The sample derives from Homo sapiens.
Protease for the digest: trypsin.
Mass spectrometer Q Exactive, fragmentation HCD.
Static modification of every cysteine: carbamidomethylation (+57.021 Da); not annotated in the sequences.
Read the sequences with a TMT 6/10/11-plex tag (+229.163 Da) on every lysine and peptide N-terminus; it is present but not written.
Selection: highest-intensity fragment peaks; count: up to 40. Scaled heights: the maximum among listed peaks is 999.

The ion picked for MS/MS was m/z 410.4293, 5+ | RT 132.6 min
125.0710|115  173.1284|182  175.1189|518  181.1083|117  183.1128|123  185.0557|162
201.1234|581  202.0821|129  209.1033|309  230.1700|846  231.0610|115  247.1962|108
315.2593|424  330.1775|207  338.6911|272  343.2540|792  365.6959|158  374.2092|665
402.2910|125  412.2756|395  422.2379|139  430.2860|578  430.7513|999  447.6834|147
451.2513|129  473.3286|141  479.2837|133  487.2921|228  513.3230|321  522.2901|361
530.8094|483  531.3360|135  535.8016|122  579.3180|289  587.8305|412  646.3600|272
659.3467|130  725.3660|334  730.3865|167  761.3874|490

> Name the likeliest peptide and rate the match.
* LSTDDLNSLIAHAHRR - 99%

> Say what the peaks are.
430.7513 -> y7++ | 230.1700 -> intact tag | 343.2540 -> b1 | 374.2092 -> y6++ | 201.1234 -> int SL | 430.2860 -> b2 | 175.1189 -> y1 | 761.3874 -> b5 | 530.8094 -> y9++ | 315.2593 -> a1 | 587.8305 -> y10++ | 412.2756 -> b2-H2O | 522.2901 -> y4-NH3 | 513.3230 -> b3-H2O | 209.1033 -> int AH | 579.3180 -> y10-NH3++ | 338.6911 -> y5++ | 646.3600 -> b4 | 487.2921 -> y8++ | 330.1775 -> y5-NH3++ | 173.1284 -> int SL-CO | 730.3865 -> y6-NH3 | 365.6959 -> y6-NH3++ | 422.2379 -> y7-NH3++ | 531.3360 -> b3 | 659.3467 -> y5-NH3 | 451.2513 -> y3-NH3 | 202.0821 -> int NS | 402.2910 -> a2 | 183.1128 -> int SL-H2O | 181.1083 -> int AH-CO | 231.0610 -> int DD